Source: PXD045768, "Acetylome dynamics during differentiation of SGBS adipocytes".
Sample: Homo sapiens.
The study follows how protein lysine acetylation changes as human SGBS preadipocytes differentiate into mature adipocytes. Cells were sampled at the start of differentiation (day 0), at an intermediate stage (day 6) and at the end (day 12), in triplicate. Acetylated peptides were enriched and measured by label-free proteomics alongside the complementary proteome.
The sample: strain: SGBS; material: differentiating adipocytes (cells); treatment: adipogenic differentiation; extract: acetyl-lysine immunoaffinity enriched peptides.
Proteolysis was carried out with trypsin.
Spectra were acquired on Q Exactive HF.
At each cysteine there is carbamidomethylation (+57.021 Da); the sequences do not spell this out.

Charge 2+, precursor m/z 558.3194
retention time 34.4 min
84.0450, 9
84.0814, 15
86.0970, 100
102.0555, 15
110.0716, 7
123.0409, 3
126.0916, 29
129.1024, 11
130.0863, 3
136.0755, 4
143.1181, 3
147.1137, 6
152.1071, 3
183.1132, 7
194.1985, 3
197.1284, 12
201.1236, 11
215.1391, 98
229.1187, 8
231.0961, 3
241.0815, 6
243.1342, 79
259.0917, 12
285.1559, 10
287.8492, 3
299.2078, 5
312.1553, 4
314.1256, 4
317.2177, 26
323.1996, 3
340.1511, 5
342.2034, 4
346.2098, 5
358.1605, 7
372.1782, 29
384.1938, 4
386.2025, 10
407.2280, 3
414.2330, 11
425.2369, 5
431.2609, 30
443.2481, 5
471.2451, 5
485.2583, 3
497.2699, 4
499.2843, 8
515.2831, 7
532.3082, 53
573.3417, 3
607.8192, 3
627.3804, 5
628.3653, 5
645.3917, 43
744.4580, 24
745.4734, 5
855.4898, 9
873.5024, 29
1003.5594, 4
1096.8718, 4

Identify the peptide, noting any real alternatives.
1. LEEVLTNK(ac)K 99%

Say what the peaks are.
{"Imm-E-H2O": 84.0450, "Imm-K-NH3": 84.0814, "Imm-L/I": 86.0970, "Imm-E": 102.0555, "Imm-K(ac)-NH3": 126.0916, "y1-H2O": 129.1024, "y1-NH3": 130.0863, "Imm-K(ac)": 143.1181, "y1": 147.1137, "int. EV-CO": 201.1236, "a2": 215.1391, "int. EV": 229.1187, "int. EE-CO": 231.0961, "int. EE-H2O": 241.0815, "b2": 243.1342, "int. EE": 259.0917, "int. NK(ac)": 285.1559, "y2-H2O": 299.2078, "y2": 317.2177, "y5(2+)": 323.1996, "int. EEV-H2O": 340.1511, "int. EVL": 342.2034, "int. EEV": 358.1605, "b3": 372.1782, "int. TNK(ac)": 386.2025, "y3-NH3": 414.2330, "y3": 431.2609, "a4": 443.2481, "b4": 471.2451, "int. LTNK(ac)": 499.2843, "y4-NH3": 515.2831, "y4": 532.3082, "y5-H2O": 627.3804, "y5-NH3": 628.3653, "y5": 645.3917, "y6": 744.4580, "y7-H2O": 855.4898, "y7": 873.5024}

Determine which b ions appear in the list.
b2, b3 and b4.

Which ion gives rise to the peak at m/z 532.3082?
The m/z 532.3082 peak is y4, meaning the last 4 residues (TNKK), charge 1+.